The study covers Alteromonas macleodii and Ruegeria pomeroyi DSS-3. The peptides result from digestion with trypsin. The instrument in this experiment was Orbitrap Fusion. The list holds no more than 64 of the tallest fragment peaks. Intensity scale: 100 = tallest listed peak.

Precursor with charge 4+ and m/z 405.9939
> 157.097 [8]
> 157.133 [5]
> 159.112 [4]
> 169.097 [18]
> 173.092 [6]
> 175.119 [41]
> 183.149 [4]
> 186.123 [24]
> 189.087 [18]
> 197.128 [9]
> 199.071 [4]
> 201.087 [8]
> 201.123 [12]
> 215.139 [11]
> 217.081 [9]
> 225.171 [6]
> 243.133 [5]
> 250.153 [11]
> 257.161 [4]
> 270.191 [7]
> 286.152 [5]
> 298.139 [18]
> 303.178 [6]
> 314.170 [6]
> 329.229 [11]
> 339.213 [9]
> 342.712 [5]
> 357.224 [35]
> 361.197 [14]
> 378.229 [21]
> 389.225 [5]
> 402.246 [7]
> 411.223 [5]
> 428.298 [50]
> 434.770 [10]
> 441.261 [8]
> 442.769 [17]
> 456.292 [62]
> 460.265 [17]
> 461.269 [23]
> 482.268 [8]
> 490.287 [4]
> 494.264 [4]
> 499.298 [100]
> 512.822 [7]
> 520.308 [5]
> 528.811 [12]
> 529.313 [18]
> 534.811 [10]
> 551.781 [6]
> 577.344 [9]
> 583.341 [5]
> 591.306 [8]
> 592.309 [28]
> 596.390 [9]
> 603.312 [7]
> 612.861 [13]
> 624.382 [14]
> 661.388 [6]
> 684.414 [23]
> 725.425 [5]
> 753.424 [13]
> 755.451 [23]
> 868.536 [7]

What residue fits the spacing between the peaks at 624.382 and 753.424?
Spacing 129.042 -> glutamate (E), residue mass 129.043.

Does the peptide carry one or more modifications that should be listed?
No.

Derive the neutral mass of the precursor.
Computed: 1619.946 Da. Method: (m/z − 1.00728) × 4.

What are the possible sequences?
RLSVPAELAGKPVQR
Estimated probability: 0.99

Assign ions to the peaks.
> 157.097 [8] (unassigned)
> 157.133 [5] (unassigned)
> 159.112 [4] (unassigned)
> 169.097 [18] (int PA)
> 173.092 [6] (int AE-CO)
> 175.119 [41] (y1+)
> 183.149 [4] (unassigned)
> 186.123 [24] (int GK)
> 189.087 [18] (unassigned)
> 197.128 [9] (int VP)
> 199.071 [4] (unassigned)
> 201.087 [8] (int AE)
> 201.123 [12] (int LS)
> 215.139 [11] (int EL-CO)
> 217.081 [9] (unassigned)
> 225.171 [6] (unassigned)
> 243.133 [5] (int EL)
> 250.153 [11] (y4++)
> 257.161 [4] (int AGK)
> 270.191 [7] (b2+)
> 286.152 [5] (y2-NH3+)
> 298.139 [18] (int PAE)
> 303.178 [6] (y2+)
> 314.170 [6] (int AEL)
> 329.229 [11] (a3+)
> 339.213 [9] (b3-H2O+)
> 342.712 [5] (y6++)
> 357.224 [35] (b3+)
> 361.197 [14] (unassigned)
> 378.229 [21] (y7++)
> 389.225 [5] (y11+++)
> 402.246 [7] (y3+)
> 411.223 [5] (int PAEL)
> 428.298 [50] (a4+)
> 434.770 [10] (y8++)
> 441.261 [8] (unassigned)
> 442.769 [17] (unassigned)
> 456.292 [62] (b4+)
> 460.265 [17] (unassigned)
> 461.269 [23] (unassigned)
> 482.268 [8] (y4-NH3+)
> 490.287 [4] (y9-H2O++)
> 494.264 [4] (unassigned)
> 499.298 [100] (y4+)
> 512.822 [7] (unassigned)
> 520.308 [5] (unassigned)
> 528.811 [12] (unassigned)
> 529.313 [18] (unassigned)
> 534.811 [10] (y10++)
> 551.781 [6] (unassigned)
> 577.344 [9] (unassigned)
> 583.341 [5] (y11++)
> 591.306 [8] (unassigned)
> 592.309 [28] (unassigned)
> 596.390 [9] (a6+)
> 603.312 [7] (unassigned)
> 612.861 [13] (unassigned)
> 624.382 [14] (b6+)
> 661.388 [6] (unassigned)
> 684.414 [23] (y6+)
> 725.425 [5] (a7+)
> 753.424 [13] (b7+)
> 755.451 [23] (y7+)
> 868.536 [7] (y8+)

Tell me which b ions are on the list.
b2, b3, b4, b6 and b7.